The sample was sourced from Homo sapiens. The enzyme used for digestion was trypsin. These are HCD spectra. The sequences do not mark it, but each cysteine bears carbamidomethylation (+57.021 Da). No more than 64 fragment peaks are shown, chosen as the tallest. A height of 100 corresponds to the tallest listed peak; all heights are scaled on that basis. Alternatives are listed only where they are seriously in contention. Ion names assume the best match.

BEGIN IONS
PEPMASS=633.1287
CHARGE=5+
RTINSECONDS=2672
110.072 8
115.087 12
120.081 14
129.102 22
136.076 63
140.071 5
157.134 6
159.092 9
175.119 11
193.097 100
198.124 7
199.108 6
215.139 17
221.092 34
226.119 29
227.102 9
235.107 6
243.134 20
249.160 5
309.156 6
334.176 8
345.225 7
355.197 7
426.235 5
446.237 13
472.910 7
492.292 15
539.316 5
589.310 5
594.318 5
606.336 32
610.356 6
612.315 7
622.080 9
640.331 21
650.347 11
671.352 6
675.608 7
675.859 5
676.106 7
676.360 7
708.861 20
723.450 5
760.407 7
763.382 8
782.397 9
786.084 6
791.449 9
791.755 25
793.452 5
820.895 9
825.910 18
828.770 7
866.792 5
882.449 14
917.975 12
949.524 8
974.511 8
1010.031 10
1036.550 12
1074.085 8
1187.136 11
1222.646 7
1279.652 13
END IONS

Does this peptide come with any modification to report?
No.

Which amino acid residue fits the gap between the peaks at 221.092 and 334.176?
A residue mass of 113.084, that of leucine or isoleucine (L/I), matches the observed gap of 113.084.

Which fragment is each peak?
175.119 = y1 +R | 345.225 = y3 +VA | 492.292 = y4 +F | 606.336 = y5 +N | 791.449 = y7 +GK | 949.524 = y9 +GT | 1036.550 = y10 +S | 1222.646 = y11 +W | 1279.652 = y12 +G | 640.331 = y12²⁺ | 708.861 = y13²⁺ +H | 472.910 = y13³⁺ | 782.397 = y14²⁺ +F | 825.910 = y15²⁺ +S | 882.449 = y16²⁺ +L | 917.975 = y17²⁺ +A | 612.315 = y17³⁺ | 974.511 = y18²⁺ +L | 1010.031 = y19²⁺ +A | 1074.085 = y20²⁺ +K | 1187.136 = y22²⁺ +PE | 791.755 = y22³⁺ | 866.792 = y24³⁺ +PQ | 221.092 = b2 +GY | 334.176 = b3 +L | 589.310 = y5-NH3 | 193.097 = a2 | 198.124 = internal PQ-CO | 199.108 = internal TP | 215.139 = internal LE-CO | 226.119 = internal PQ | 227.102 = internal PE | 235.107 = internal SF | 243.134 = internal LE | 355.197 = internal PEK | 426.235 = internal PEKA | 539.316 = internal PEKAL | 610.356 = internal PEKALA | 110.072 = H immonium | 120.081 = F immonium | 136.076 = Y immonium | 159.092 = W immonium

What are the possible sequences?
GYLETPQPEKALALSFHGWSGTGKNFVAR - 0.99

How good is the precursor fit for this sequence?
The calculated m/z is 633.1292, so the error is -0.7 ppm.

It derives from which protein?
Torsin-3A (TOR3A, Q9H497), residues 150 to 178.

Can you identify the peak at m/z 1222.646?
mz=1222.646; ion=y11; description=the last 11 residues (WSGTGKNFVAR), charge 1+